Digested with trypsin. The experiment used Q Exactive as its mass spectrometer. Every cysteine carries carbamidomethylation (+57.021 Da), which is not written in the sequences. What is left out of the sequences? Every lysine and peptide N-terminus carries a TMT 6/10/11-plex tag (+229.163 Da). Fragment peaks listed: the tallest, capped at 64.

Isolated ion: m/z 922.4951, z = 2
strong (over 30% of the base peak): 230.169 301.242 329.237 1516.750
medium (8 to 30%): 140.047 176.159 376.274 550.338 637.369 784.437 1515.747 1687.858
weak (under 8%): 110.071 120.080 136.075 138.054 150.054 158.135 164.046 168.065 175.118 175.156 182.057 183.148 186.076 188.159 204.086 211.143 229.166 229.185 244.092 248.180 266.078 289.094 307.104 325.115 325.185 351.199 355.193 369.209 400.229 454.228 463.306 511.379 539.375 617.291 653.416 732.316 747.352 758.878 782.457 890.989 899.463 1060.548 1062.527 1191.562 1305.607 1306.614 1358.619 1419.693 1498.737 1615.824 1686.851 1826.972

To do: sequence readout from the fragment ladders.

A neutral mass of 1842.976 Da follows from the precursor at m/z 922.4951 with charge 2+.

y series read C-terminus first; origin at water plus a proton (19.018):
y1 376.274: +357.256 = K(+229.16)
y2 463.306: +87.032 = S
y3 550.338: +87.032 = S
y4 637.369: +87.031 = S
y5 784.437: +147.068 = F
y6 899.463: +115.026 = D
y7 1062.527: +163.064 = Y
y8 1191.562: +129.035 = E
y9 1305.607: +114.045 = N
y11 1515.747: +210.140 = possibly L/I + P (order not shown)
Intact peptide (MH+) less the final y ion: 328.24 = V with the terminal +229.16

In the b series, reading runs from the N-terminus and begins at a proton (1.007):
b1 329.237: +328.230 = V with the terminal +229.16
b3 539.375: +210.138 = possibly L/I + P (order not shown)
b4 653.416: +114.041 = N
b5 782.457: +129.041 = E
b7 1060.548: +278.091 = possibly D + Y, or F + M, or M + M(+15.99) (order not shown)

Partial sequence: V<gap 210.138>NEYDFSSSK.

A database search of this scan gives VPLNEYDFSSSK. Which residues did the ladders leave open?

Gap 210.138 -> PL (210.137)
Whole peptide: calculated 1842.977 Da, measured 1842.976.

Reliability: 99%
Fragment annotation:
| m/z | ion |
|---|---|
| 376.274 | y1 |
| 463.306 | y2 |
| 550.338 | y3 |
| 637.369 | y4 |
| 784.437 | y5 |
| 899.463 | y6 |
| 1062.527 | y7 |
| 1191.562 | y8 |
| 1305.607 | y9 |
| 1515.747 | y11 |
| 329.237 | b1 |
| 539.375 | b3 |
| 653.416 | b4 |
| 782.457 | b5 |
| 1060.548 | b7 |
| 301.242 | a1 |
| 511.379 | a3 |
| 183.148 | int PL-28 |
| 211.143 | int PL |
| 244.092 | int NE |
| 325.185 | int PLN |
| 454.228 | int PLNE |
| 617.291 | int PLNEY |
| 732.316 | int PLNEYD |
| 120.080 | Imm-F |
| 136.075 | Imm-Y |
| 230.169 | intact tag |